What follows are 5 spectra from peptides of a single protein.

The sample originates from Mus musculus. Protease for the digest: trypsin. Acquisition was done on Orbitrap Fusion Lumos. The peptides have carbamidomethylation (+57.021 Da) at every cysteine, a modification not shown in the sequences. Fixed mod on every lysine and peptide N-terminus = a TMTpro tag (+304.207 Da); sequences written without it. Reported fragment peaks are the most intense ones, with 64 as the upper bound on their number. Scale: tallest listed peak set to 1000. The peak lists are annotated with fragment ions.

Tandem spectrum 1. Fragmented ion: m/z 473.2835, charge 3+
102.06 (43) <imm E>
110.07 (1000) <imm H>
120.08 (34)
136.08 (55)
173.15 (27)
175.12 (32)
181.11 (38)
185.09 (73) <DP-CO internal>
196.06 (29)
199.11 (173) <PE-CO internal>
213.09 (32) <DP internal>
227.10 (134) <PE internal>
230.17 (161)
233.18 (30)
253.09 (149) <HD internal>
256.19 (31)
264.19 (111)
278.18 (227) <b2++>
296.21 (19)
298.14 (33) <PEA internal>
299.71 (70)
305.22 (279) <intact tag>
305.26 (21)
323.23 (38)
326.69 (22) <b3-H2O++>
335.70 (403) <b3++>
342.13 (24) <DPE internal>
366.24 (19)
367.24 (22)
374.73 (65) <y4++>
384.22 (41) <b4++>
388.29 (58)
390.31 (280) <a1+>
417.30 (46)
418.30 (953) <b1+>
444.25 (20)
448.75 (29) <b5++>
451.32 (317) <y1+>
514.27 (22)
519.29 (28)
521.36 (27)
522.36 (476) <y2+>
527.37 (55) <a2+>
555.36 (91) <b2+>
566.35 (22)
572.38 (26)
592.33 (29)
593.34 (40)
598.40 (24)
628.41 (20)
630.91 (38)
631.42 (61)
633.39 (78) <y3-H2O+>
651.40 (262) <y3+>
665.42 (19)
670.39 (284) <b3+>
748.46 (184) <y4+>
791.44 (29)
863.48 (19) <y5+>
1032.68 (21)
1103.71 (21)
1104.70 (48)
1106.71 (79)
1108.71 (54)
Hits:
  IHDPEAK, 0.99

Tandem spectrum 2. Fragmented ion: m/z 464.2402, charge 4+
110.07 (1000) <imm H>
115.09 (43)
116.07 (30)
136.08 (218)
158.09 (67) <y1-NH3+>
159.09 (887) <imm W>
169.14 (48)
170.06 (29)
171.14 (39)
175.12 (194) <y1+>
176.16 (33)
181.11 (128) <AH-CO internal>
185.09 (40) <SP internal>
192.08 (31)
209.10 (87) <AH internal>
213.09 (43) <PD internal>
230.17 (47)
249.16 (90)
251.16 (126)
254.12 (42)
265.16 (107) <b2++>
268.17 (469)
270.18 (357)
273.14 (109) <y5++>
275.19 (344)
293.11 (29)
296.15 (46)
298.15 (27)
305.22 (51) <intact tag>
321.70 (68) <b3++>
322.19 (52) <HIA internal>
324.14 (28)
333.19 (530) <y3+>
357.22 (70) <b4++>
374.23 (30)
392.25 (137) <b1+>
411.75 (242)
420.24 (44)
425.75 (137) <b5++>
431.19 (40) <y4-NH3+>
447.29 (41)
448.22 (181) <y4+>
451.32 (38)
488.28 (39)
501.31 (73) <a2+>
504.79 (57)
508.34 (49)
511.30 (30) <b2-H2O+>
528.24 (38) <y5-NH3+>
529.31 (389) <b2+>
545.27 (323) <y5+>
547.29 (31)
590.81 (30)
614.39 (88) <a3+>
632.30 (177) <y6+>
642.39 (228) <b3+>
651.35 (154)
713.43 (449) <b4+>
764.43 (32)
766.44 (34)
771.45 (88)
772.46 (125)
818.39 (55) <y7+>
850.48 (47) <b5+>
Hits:
  SHIAHWWSPDGTR, 0.99

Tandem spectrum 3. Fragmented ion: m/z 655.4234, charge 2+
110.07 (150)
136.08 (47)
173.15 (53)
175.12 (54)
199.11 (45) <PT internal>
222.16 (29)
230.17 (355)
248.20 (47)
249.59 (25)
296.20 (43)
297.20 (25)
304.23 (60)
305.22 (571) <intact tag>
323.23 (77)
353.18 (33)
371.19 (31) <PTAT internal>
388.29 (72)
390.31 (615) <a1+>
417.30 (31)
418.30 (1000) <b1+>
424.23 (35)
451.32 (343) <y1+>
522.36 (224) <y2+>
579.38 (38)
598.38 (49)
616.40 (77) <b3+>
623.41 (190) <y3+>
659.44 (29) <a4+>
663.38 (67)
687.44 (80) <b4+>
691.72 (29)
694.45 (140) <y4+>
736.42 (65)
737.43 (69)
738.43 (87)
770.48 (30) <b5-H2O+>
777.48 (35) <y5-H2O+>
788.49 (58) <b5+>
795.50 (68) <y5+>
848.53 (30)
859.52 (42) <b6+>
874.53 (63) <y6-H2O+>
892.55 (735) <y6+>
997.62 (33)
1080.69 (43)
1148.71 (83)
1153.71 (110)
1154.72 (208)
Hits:
  LPTATAK, 0.99

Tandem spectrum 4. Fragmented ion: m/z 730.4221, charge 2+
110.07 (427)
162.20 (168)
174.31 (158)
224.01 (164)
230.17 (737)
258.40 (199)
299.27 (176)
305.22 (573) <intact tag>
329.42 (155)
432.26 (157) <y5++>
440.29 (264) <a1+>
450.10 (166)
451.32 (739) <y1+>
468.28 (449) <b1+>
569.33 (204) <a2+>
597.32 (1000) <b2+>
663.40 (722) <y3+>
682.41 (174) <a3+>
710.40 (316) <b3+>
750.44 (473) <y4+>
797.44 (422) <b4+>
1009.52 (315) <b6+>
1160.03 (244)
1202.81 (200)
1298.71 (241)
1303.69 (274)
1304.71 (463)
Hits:
  YEISPDK, 0.98

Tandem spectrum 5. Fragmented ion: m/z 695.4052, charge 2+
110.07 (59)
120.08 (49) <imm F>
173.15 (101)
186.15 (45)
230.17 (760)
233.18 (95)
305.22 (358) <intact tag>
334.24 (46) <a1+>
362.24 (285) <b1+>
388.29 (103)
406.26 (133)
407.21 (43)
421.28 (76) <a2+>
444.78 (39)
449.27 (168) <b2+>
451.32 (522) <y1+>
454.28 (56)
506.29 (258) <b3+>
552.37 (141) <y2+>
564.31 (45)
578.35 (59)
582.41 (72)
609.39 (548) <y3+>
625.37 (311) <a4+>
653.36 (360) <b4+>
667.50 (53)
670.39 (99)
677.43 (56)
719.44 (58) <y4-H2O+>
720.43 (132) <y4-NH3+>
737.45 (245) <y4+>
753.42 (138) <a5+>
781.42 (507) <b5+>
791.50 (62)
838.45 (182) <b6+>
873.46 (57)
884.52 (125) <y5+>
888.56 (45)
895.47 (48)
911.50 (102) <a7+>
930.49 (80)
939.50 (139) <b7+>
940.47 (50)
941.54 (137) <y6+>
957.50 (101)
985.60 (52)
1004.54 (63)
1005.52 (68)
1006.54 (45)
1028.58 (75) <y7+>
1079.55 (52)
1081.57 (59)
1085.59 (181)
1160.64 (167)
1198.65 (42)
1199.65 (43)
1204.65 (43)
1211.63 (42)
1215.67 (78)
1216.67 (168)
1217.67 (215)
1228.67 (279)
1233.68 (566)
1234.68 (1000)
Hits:
  GSGFQGTK, 0.99

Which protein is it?
A-type potassium channel modulatory protein DPP6 (Dpp6, Q9Z218).

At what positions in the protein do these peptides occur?
IHDPEAK (82-88), YEISPDK (131-137), SHIAHWWSPDGTR (239-251), GSGFQGTK (603-610), LPTATAK (792-798).

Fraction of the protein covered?
42 of 804 residues covered (5%).